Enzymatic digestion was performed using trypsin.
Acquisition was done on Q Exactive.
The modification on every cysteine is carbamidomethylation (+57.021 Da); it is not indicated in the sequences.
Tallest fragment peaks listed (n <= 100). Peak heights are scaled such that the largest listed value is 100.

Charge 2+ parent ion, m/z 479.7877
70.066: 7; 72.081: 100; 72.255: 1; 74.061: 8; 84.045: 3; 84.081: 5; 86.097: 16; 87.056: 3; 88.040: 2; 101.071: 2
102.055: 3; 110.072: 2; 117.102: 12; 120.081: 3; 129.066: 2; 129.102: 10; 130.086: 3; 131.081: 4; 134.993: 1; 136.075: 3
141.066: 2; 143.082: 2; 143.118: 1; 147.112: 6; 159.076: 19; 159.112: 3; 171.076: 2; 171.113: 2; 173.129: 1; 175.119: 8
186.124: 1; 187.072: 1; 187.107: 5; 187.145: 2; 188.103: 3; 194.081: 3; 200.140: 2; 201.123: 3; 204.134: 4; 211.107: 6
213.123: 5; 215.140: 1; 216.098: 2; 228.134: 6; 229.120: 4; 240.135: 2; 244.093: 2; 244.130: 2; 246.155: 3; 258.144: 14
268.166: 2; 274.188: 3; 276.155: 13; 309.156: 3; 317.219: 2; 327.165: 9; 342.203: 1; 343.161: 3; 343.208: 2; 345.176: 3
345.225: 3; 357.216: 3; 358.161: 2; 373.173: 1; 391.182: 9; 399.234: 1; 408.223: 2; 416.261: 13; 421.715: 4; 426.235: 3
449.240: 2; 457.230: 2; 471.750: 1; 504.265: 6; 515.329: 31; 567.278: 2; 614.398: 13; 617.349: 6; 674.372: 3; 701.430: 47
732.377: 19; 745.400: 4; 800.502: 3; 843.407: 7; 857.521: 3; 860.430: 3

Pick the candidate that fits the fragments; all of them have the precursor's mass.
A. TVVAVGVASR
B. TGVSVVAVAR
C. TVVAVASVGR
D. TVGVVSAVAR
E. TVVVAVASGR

The answer is B. Matched b and y fragment ions: 3 for A, 12 for B, 3 for C, 9 for D and 3 for E.

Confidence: 99%
Annotation: Imm-V = 72.081; a(1) = 74.061; a(2) = 131.081; b(2)-H2O = 141.066; int(VA-CO) = 143.118; b(2) = 159.076; int(VS-CO) = 159.112; int(VA) = 171.113; y(1) = 175.119; int(VS) = 187.107; b(3)-H2O = 240.135; int(GVS) = 244.130; y(2) = 246.155; b(3) = 258.144; b(4)-H2O = 327.165; b(4) = 345.176; y(3) = 345.225; y(4)-NH3 = 399.234; y(4) = 416.261; b(5)-H2O = 426.235; y(5) = 515.329; y(6) = 614.398; y(7) = 701.430; y(8) = 800.502; y(9) = 857.521